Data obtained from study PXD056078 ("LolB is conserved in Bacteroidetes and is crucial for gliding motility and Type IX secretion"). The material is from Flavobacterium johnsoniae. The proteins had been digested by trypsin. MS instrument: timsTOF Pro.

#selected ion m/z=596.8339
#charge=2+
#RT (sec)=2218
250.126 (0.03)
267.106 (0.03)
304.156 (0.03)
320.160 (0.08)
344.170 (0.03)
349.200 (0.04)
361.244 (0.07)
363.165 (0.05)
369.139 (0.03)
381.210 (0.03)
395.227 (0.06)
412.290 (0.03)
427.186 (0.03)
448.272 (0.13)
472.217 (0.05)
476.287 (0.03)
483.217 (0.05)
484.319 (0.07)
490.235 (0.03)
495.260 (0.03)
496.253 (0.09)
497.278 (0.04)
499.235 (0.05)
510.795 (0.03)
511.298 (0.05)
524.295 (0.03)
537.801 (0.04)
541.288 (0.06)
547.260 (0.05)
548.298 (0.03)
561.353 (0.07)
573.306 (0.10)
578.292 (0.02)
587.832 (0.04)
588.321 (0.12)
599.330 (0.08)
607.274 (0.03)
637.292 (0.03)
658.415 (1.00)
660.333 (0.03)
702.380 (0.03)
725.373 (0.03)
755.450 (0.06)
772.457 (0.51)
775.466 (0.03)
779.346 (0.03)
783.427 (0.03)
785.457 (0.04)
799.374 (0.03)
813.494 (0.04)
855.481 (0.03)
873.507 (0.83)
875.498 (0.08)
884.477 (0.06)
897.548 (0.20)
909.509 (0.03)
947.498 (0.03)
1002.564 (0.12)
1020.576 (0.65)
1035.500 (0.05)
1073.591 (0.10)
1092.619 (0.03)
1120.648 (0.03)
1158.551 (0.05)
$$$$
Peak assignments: 361.244 (y3 +TLK), 448.272 (y4 +S), 561.353 (y5 +I), 658.415 (y6 +P), 772.457 (y7 +N), 873.507 (y8 +T), 1020.576 (y9 +F), 510.795 (y9²⁺), 320.160 (b3 +TAF), 855.481 (y8-H2O), 1002.564 (y9-H2O), 1073.591 (y10-H2O), 537.801 (y10-NH3²⁺), 587.832 (parent-H2O²⁺), 588.321 (parent-NH3²⁺), 363.165 (internal-FTN)
Peptide: TAFTNPISTLK - 0.99
Chemical formula: C54H89N13O17
Precursor error: +2.8 ppm
Bonds covered: 7 of 10
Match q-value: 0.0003
Observed mass: 1191.653 Da
Cleavage: one end was not made by the enzyme